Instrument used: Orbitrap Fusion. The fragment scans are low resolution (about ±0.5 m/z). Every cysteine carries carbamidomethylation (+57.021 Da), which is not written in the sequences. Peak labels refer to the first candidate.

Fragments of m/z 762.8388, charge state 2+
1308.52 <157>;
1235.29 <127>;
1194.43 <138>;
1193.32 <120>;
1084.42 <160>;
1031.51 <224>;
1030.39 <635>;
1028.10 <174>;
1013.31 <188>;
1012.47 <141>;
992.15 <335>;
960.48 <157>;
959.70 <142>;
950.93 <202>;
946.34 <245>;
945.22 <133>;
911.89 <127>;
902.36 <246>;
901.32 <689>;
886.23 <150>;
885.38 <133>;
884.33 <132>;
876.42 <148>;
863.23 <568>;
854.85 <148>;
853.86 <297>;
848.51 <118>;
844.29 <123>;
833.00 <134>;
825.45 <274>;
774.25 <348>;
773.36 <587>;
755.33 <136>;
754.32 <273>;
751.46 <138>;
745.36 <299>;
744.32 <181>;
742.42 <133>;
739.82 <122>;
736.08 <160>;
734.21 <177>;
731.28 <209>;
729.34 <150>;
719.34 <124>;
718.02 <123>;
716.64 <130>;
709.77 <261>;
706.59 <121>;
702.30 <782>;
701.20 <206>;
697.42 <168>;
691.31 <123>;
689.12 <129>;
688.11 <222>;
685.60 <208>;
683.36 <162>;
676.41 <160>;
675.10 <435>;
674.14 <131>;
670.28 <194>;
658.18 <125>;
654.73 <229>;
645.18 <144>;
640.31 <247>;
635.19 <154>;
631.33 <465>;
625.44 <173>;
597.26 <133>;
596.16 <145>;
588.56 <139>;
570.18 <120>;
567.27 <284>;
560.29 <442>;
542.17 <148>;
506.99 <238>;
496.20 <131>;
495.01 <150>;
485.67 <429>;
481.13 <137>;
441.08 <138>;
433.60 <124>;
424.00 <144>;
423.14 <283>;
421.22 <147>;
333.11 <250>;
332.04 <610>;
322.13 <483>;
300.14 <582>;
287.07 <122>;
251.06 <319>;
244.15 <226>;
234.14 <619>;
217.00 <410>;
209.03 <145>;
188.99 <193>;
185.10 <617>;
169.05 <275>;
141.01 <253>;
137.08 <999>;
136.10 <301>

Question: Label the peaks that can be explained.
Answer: 702.30 y(6) | 901.32 y(8) | 1030.39 y(9) | 185.10 y(1) | 332.04 b(3) | 773.36 y(7) | 322.13 y(2) | 631.33 y(5) | 560.29 y(4) | 217.00 b(2) | 774.25 y(7) isotope | 136.10 Imm-Y | 423.14 y(3) | 902.36 y(8) isotope | 654.73 y(11)²⁺ | 1031.51 y(9) isotope | 188.99 a(2) | 734.21 b(6)-H2O | 1084.42 b(10)-H2O | 1308.52 y(11) | 495.01 b(4) | 596.16 a(5) | 1012.47 y(9)-H2O | 719.34 y(12)²⁺

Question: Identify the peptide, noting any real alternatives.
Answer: SEDYEQAAAHTHR(+10.01)
Estimated probability: 99%

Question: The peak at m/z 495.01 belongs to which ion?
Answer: m/z 495.01, ion b(4), the first 4 residues (SEDY), charge 1+.

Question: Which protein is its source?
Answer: Conserved oligomeric Golgi complex subunit 4 (COG4, Q9H9E3), residues 148 to 160.